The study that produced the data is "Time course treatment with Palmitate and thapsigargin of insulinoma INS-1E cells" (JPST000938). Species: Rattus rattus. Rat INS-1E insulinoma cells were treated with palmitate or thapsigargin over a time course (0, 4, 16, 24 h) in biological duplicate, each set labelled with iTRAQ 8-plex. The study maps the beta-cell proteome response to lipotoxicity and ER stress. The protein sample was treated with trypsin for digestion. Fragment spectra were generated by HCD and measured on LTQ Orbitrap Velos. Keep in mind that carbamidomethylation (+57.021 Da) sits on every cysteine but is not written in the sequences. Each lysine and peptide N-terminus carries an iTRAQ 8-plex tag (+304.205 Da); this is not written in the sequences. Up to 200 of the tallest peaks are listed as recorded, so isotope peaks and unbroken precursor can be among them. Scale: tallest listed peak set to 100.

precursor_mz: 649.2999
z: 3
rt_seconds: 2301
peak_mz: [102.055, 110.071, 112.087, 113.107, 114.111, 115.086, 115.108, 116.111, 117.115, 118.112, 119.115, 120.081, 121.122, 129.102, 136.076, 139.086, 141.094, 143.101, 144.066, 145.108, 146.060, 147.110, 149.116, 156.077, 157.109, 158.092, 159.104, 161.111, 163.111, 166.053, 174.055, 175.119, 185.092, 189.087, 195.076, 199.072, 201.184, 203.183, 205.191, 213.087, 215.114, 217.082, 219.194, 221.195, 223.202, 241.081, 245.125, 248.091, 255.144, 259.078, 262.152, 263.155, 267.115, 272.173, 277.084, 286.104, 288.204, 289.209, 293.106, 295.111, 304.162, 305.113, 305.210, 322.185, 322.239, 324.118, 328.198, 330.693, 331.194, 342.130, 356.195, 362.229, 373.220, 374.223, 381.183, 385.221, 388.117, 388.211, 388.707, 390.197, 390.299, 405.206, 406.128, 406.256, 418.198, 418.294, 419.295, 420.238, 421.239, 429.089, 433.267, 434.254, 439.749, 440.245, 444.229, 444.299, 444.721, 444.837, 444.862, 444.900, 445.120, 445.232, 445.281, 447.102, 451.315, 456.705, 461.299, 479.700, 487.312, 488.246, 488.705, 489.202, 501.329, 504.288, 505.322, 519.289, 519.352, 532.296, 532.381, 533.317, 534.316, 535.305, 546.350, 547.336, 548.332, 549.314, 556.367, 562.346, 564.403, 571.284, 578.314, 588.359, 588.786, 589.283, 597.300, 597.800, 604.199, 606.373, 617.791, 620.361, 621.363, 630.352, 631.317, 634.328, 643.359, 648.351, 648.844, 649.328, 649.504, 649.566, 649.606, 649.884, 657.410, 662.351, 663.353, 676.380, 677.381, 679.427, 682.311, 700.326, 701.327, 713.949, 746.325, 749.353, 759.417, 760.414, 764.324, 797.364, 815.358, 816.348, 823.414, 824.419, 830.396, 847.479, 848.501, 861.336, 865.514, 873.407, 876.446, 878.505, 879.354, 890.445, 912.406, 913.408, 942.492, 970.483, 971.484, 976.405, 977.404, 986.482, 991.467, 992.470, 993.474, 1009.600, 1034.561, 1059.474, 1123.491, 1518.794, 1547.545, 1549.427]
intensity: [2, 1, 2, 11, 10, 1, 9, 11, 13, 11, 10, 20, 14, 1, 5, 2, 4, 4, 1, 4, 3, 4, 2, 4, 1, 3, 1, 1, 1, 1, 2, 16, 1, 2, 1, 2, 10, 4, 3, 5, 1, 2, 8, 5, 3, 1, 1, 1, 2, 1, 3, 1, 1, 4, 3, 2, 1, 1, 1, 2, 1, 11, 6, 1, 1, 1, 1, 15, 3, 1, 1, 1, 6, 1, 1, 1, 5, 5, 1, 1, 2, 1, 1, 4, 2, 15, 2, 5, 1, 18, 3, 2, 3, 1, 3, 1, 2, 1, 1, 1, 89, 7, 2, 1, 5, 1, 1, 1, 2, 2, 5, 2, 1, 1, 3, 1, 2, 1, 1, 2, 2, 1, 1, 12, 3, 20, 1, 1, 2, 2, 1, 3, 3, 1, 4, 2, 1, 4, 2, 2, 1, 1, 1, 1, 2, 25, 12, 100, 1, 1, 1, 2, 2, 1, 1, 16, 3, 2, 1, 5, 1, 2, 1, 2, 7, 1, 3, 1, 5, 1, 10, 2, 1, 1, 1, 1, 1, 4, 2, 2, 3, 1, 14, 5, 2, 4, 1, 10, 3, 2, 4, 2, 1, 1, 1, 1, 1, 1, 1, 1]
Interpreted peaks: 102.06 [immonium E] | 112.09 [immonium R-NH3] | 113.11 [reporter] | 114.11 [reporter] | 115.11 [reporter] | 116.11 [reporter] | 117.12 [reporter] | 118.11 [reporter] | 119.12 [reporter] | 121.12 [reporter] | 157.11 [y1-H2O] | 158.09 [y1-NH3] | 175.12 [y1] | 255.14 [y2-NH3] | 272.17 [y2] | 305.21 [tag ion] | 324.12 [int PDE-H2O] | 342.13 [int PDE] | 356.20 [y3-NH3] | 373.22 [y3] | 374.22 [y3 isotope] | 388.12 [int EEM(ox)-H2O] | 390.30 [a1] | 406.13 [int EEM(ox)] | 418.29 [b1] | 419.30 [b1 isotope] | 456.71 [y8-CH4SO++] | 479.70 [y8-H2O++] | 488.25 [y4] | 488.71 [y8++] | 489.20 [int FPDE] | 519.35 [a2] | 547.34 [b2] | 548.33 [b2 isotope] | 571.28 [y5-CH4SO] | 604.20 [int PDEM(ox)D] | 676.38 [b3] | 677.38 [b3 isotope] | 700.33 [y6-CH4SO] | 701.33 [y6-CH4SO isotope] | 746.33 [y6-H2O] | 759.42 [b4-CH4SO] | 760.41 [b4-CH4SO isotope] | 764.32 [y6] | 815.36 [y7-CH4SO] | 816.35 [y7-CH4SO isotope] | 823.41 [b4] | 824.42 [b4 isotope] | 861.34 [y7-H2O] | 879.35 [y7] | 912.41 [y8-CH4SO] | 913.41 [y8-CH4SO isotope] | 942.49 [a5] | 970.48 [b5] | 971.48 [b5 isotope] | 976.41 [y8] | 977.40 [y8 isotope] | 1059.47 [y9-CH4SO]
Peptide: LEEM(ox)FPDEM(ox)DTPR 0.99
Mods: oxidation on M4 and oxidation on M9; Chemical formula: C75[13C]7H128N19[15N]O30S2; Precursor mass error: +1.4 ppm; Bonds covered: 11 of 12; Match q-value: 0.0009